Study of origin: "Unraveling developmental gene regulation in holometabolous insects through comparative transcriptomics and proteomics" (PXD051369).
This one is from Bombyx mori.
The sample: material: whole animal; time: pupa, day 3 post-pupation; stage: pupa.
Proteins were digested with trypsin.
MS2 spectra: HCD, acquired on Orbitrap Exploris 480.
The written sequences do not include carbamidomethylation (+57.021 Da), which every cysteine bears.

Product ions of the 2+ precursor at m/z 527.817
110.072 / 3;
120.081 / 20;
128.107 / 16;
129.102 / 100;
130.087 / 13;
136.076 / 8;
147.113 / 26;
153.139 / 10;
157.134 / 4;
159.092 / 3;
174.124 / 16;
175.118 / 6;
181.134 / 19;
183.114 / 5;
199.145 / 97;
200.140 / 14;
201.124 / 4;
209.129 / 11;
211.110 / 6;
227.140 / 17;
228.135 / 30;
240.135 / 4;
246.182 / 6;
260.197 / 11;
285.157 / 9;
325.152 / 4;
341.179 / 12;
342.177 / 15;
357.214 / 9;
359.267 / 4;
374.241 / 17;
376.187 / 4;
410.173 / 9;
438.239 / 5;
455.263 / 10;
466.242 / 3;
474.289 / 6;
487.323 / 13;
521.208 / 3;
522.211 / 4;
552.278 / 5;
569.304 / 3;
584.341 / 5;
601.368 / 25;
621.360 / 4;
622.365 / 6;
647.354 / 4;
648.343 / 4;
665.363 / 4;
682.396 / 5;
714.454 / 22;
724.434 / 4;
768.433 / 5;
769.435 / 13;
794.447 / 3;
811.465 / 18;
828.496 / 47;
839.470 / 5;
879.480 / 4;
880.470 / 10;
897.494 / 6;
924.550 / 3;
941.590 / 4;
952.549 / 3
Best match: [+42.0106]-ALNLNLNLK, 85%
Calculated monoisotopic mass: 1053.6182 Da; Matched intensity: 66%; Cleavages seen: 8 of 8; From protein: Glutathione S-transferase delta (GST delta, Q60GK5); Order not shown by the fragments: none
Peak assignments: 147.113 (y1) | 260.197 (y2) | 374.241 (y3) | 487.323 (y4) | 601.368 (y5) | 714.454 (y6) | 828.496 (y7) | 941.590 (y8) | 227.140 (b2) | 341.179 (b3) | 129.102 (y1-18) | 130.087 (y1-17) | 357.214 (y3-17) | 584.341 (y5-17) | 811.465 (y7-17) | 924.550 (y8-17) | 209.129 (b2-18) | 199.145 (a2) | 200.140 (internal-LN-28) | 228.135 (internal-LN) | 342.177 (internal-NLN) | 455.263 (internal-LNLN)